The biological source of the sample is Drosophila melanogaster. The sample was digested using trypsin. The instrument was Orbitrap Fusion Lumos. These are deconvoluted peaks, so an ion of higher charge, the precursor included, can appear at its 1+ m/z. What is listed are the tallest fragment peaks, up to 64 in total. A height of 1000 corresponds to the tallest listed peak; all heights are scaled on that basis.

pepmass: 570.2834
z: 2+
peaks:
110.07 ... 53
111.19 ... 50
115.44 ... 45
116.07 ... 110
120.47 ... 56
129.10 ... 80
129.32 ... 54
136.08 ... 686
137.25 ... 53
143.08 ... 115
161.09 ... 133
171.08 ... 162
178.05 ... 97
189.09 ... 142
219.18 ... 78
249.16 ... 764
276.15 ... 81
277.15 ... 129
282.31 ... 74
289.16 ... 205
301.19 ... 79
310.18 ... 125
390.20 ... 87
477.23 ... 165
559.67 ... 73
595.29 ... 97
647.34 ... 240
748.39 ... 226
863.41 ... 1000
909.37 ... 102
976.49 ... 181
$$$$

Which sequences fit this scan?
YLDTGISNEK (near certain)

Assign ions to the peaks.
y8	863.41
a2	249.16
Y immonium	136.08
y6	647.34
y7	748.39
y9	976.49
y4	477.23
b2	277.15
y3	390.20
y2	276.15
y1-H2O	129.10

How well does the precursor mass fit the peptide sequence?
That is an error of +1.4 ppm, since the calculated m/z is 570.2826.

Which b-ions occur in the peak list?
b2.